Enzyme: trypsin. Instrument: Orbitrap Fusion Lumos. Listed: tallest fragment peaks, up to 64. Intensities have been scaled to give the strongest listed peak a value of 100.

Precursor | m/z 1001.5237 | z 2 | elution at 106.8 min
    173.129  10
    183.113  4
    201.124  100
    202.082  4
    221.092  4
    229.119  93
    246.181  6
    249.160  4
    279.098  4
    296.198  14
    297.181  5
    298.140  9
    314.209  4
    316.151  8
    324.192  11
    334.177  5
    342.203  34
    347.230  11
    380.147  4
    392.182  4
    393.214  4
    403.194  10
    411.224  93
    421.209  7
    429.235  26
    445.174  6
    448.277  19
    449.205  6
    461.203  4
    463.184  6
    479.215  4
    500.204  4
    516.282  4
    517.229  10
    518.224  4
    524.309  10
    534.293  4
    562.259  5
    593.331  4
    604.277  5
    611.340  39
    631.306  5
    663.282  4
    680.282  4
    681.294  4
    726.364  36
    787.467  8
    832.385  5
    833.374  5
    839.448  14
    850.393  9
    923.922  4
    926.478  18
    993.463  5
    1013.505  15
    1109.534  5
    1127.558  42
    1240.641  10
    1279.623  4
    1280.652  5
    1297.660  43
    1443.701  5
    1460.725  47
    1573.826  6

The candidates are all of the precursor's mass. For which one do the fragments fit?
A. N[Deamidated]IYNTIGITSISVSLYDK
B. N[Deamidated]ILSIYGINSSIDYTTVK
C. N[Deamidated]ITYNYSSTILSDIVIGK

The answer is N[Deamidated]ILSIYGINSSIDYTTVK, option B.

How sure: almost certain, 98%
Identified fragments: 201.124 is a2, 202.082 is int. NS, 221.092 is int. YG, 229.119 is b2, 246.181 is y2, 279.098 is int. DY, 298.140 is int. SID-H2O, 314.209 is a3, 316.151 is int. SID, 324.192 is b3-H2O, 334.177 is int. IYG, 342.203 is b3, 347.230 is y3, 380.147 is int. DYT, 392.182 is int. IDY, 411.224 is b4-H2O, 421.209 is int. SIYG, 429.235 is b4, 448.277 is y4, 479.215 is int. SIDY, 524.309 is b5-H2O, 593.331 is y5-H2O, 611.340 is y5, 726.364 is y6, 839.448 is y7, 926.478 is y8, 1013.505 is y9, 1109.534 is y10-H2O, 1127.558 is y10, 1240.641 is y11, 1280.652 is y12-NH3, 1297.660 is y12, 1443.701 is y13-NH3, 1460.725 is y13, 1573.826 is y14